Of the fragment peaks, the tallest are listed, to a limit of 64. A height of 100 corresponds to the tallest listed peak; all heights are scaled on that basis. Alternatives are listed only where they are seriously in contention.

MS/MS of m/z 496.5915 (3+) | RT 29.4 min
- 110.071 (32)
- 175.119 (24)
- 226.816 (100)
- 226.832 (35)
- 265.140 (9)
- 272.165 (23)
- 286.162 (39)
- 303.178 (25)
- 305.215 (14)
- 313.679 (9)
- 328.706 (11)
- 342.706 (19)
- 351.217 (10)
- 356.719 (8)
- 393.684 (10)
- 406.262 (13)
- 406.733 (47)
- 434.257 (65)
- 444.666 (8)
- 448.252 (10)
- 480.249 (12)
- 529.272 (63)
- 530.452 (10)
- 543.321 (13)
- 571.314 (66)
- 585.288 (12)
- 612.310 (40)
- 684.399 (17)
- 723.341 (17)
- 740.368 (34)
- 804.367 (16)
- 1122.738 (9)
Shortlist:
#1 (+304.21)-EHLQM(+15.99)PEQR, 99%
PTMs: a TMTpro tag on the N-terminus and oxidation on M5
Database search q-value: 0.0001
Precursor neutral mass: 1486.753 Da
Order not fixed by the main ion series: P6-E7
Fragment assignments: 110.071: immonium H; 175.119: y1; 265.140: y4 2+; 286.162: b2 2+; 303.178: y2; 305.215: whole tag; 342.706: b3 2+; 393.684: y6-H2O 2+; 406.262: a1; 406.733: b4 2+; 434.257: b1; 480.249: b5 2+; 529.272: y4; 543.321: a2; 571.314: b2; 612.310: y5-CH4SO; 684.399: b3; 740.368: y6-CH4SO; 804.367: y6

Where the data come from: Cleaved with trypsin. The instrument was Orbitrap Fusion Lumos.